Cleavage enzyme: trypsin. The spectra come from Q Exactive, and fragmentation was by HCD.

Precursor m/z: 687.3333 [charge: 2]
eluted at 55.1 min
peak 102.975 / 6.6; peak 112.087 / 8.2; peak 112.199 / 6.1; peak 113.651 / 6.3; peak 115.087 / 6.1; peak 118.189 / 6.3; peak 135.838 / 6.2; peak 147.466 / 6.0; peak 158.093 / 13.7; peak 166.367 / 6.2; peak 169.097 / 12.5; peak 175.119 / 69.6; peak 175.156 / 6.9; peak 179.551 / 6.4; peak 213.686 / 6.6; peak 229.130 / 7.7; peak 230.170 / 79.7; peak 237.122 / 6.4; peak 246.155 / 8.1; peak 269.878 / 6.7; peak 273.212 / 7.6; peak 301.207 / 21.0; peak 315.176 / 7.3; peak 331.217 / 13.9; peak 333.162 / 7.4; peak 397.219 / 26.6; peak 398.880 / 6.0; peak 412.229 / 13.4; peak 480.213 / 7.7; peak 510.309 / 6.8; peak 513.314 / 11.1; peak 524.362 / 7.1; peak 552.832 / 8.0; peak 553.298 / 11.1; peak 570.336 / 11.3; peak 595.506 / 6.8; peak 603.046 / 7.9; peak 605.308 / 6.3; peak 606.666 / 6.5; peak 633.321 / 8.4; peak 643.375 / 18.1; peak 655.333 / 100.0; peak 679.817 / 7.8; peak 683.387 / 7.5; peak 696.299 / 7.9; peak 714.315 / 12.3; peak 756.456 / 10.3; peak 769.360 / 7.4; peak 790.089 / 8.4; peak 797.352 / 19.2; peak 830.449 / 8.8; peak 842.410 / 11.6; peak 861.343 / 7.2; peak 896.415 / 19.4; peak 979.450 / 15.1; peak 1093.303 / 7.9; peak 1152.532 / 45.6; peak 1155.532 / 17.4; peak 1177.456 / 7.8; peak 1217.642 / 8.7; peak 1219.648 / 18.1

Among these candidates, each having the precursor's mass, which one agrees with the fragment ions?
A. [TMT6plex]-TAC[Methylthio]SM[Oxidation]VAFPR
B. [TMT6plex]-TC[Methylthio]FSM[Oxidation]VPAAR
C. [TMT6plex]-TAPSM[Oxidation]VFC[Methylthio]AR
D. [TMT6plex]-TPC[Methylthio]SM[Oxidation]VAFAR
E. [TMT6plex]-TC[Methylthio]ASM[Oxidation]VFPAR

It is B, [TMT6plex]-TC[Methylthio]FSM[Oxidation]VPAAR.

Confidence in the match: almost certain
Fragment ions:
112.087	immonium R-17
158.093	y1-17
175.119	y1
229.130	y2-17
230.170	tag ion
246.155	y2
331.217	b1
397.219	y4-17
480.213	b2
513.314	y5
655.333	prec-64(2+)
683.387	y7-64
696.299	b4-18
714.315	b4
797.352	b5-64
830.449	y8-64
861.343	b5
896.415	b6-64
979.450	y9-64